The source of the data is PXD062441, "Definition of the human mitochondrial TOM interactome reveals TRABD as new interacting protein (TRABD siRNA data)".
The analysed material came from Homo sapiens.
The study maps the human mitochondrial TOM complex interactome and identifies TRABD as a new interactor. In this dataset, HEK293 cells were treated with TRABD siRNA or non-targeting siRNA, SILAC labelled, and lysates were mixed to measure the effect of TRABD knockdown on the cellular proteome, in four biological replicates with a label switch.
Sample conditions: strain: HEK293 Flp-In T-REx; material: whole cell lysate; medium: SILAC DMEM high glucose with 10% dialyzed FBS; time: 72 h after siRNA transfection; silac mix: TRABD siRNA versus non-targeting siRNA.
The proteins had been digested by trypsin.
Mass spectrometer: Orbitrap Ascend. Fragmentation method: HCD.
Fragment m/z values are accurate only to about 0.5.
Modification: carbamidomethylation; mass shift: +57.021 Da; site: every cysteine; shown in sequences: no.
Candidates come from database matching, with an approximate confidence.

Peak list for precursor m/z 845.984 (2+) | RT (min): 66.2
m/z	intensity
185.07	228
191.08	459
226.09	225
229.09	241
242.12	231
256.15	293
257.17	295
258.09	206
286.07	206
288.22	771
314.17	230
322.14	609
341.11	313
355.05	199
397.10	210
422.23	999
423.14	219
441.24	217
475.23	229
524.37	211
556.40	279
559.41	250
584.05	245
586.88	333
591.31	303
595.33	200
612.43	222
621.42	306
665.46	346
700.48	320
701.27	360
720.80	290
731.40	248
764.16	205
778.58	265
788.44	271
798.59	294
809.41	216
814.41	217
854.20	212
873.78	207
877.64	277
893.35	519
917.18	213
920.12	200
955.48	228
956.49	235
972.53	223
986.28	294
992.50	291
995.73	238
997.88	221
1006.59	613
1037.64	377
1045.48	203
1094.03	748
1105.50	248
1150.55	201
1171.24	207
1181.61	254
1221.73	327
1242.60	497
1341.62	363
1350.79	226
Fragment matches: [(422.23, "y4"), (1037.64, "y10"), (665.46, "y7"), (1221.73, "y12"), (341.11, "b3"), (877.64, "y9"), (778.58, "y8"), (1350.79, "y13"), (423.14, "y4 isotope"), (814.41, "b7"), (524.37, "b5-17"), (1150.55, "y11")]
Putative IDs:
1. VLQEALCVISGVPGLK(+8) (prob. 0.99)
Mods: a heavy SILAC label on K16 | Elemental formula: C69[13C]6H131N17[15N]2O22S | Calculated mass: 1689.9579 Da | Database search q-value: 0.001 | Protein: Stalled ribosome sensor GCN1 (GCN1, Q92616) | Location: 642-657 | Organism: Homo sapiens | Observed mass: 1689.953 Da | Order not fixed by the main ion series: V1-Q3, S10-V12, P13-K16